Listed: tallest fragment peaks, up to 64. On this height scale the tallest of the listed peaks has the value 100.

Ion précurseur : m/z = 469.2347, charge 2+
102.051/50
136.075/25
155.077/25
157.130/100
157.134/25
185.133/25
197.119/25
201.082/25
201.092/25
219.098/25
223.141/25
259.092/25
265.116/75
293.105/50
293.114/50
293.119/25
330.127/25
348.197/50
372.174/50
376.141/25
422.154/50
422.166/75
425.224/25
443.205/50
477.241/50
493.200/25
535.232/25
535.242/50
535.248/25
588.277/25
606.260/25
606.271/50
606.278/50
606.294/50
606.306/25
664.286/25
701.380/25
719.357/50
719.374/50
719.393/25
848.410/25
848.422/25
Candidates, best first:
1) AIYEELEA - very strong
Modifications: none
Molecular formula: C42H64N8O16
Share of listed intensity explained: 29%
Bond coverage: 5 of 7
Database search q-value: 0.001
Measured neutral mass: 936.455 Da
Order taken from the database: A1-Y3
Matched peaks: 219.10 is y2, 348.20 is b3, 477.24 is b4, 606.28 is b5, 719.36 is b6, 848.41 is b7, 201.09 is y2-H2O, 443.21 is y4-H2O, 588.28 is b5-H2O, 157.13 is a2, 535.24 is int. IYEE, 136.08 is imm Y

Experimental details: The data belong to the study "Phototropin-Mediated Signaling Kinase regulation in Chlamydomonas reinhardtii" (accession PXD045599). Species of origin: Chlamydomonas reinhardtii. Protease: trypsin. The instrument was TripleTOF 5600.